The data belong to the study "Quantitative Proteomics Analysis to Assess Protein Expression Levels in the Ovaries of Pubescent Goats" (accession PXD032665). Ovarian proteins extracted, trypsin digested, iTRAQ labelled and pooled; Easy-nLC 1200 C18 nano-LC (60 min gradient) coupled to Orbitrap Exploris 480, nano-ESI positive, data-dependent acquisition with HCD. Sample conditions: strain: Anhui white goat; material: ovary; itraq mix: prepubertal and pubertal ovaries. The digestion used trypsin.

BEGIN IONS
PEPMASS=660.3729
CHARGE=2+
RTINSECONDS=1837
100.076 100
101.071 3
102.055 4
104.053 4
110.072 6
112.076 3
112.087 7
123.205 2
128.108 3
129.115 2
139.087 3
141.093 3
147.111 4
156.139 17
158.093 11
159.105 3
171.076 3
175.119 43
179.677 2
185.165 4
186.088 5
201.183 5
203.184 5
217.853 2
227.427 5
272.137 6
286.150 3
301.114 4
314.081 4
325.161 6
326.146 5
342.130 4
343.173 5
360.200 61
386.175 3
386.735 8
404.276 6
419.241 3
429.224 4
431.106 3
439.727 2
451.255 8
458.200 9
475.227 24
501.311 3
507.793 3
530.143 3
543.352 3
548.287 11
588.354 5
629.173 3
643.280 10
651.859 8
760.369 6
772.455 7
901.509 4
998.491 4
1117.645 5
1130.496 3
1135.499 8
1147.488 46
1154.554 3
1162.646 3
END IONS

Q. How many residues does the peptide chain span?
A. Its length is 8 residues.

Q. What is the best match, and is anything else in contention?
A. [iTRAQ8plex]-VRPDEIMR, 95%

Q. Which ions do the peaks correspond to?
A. imm(E) = 102.055, imm(M) = 104.053, imm(R-NH3) = 112.087, imm(R) = 129.115, y1-NH3 = 158.093, y1 = 175.119, internal PDE = 342.130, b4 2+ = 386.735, b1 = 404.276, y3 = 419.241, b5 2+ = 451.255, b6 2+ = 507.793, b2-NH3 = 543.352, y4 = 548.287, parent-NH3 2+ = 651.859, y6 = 760.369, b4 = 772.455, b5 = 901.509

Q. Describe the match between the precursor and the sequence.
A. The computed m/z is 660.3740; the error is therefore -1.6 ppm.